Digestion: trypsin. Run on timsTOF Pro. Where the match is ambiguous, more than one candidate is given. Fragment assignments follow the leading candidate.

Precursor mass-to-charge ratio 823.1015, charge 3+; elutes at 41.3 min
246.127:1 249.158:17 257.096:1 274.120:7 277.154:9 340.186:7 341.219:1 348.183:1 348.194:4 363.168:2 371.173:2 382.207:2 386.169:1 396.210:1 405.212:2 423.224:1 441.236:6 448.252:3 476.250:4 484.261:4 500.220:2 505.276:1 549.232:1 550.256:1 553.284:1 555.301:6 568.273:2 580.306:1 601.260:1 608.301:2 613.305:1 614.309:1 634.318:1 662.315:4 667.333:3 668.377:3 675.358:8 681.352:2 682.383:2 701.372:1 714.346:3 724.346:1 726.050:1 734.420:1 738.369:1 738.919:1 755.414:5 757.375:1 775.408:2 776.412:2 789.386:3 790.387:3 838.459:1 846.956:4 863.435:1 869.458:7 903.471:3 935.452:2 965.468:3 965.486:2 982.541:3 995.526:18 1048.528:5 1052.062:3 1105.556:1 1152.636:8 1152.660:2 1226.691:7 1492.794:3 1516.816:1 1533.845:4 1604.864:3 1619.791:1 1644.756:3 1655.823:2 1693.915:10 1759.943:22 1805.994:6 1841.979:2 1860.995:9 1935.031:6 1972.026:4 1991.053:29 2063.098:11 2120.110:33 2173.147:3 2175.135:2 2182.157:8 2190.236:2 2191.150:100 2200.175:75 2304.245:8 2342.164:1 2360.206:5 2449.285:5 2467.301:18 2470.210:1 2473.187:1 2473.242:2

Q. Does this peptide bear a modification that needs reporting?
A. The answer is no.

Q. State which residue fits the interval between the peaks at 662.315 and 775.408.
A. The gap is 113.093, which matches leucine or isoleucine (L/I), residue mass 113.084.

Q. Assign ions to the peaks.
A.
  675.358 y5+
  790.387 y6+ +D
  903.471 y7+ +L
  1226.691 y10+ +PIL
  682.383 y11++ +H
  1492.794 y12+ +E
  846.956 y14++ +SL
  1805.994 y15+ +I
  1935.031 y16+ +E
  2063.098 y18+ +AG
  2120.110 y19+ +G
  2191.150 y20+ +A
  2304.245 y21+ +I
  1152.636 y21++
  277.154 b2+ +YI
  348.194 b3+ +A
  405.212 b4+ +G
  476.250 b5+ +A
  662.315 b7+ +GE
  775.408 b8+ +I
  838.459 y14-NH3++
  1052.062 y19-NH3++
  2173.147 y20-H2O+
  249.158 a2+
  634.318 a7+
  2467.301 precursor+

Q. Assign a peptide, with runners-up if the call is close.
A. {"YIAGAGEISLEHPILLDHYLSR": 0.99}

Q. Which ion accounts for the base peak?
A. Assignment for m/z 2191.150: y20+, i.e. the last 20 residues (AGAGEISLEHPILLDHYLSR), charge 1+.

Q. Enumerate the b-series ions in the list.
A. b2, b3, b4, b5, b7 and b8.